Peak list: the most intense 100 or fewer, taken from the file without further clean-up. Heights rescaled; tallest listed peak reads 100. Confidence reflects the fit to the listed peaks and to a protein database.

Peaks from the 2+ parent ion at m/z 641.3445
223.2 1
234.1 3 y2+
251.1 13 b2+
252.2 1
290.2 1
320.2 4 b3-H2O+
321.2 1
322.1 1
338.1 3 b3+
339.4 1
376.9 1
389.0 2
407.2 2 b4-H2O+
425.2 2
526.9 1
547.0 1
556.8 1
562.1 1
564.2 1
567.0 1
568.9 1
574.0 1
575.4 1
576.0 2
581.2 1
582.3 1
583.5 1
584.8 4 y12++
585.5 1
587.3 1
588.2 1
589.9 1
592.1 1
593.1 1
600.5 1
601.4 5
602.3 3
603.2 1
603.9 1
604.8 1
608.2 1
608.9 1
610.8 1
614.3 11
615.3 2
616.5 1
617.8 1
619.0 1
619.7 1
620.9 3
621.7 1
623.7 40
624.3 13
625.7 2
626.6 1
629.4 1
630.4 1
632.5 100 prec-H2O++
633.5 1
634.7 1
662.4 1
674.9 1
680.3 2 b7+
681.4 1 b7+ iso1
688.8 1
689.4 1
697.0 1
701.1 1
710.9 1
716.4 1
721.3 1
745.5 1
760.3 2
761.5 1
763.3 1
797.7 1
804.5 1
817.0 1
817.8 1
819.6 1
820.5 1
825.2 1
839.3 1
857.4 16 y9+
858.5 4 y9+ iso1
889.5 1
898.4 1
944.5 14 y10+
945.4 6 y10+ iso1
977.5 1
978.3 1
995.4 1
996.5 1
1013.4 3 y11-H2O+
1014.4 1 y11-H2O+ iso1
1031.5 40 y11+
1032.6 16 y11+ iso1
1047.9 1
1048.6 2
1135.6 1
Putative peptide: LHSSPASPSLASK
Probability: 99%
Mods: none | Elemental formula: C55H92N16O19 | Intensity explained: 61% | Residues whose order the peaks leave open: P5-S7, P8-A11, S12-K13

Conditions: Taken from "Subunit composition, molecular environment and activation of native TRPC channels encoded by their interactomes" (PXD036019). The study covers Mus musculus and Rattus norvegicus. Enzyme used for proteolysis: trypsin. Fragment masses are of low resolution, good to about 0.5 m/z.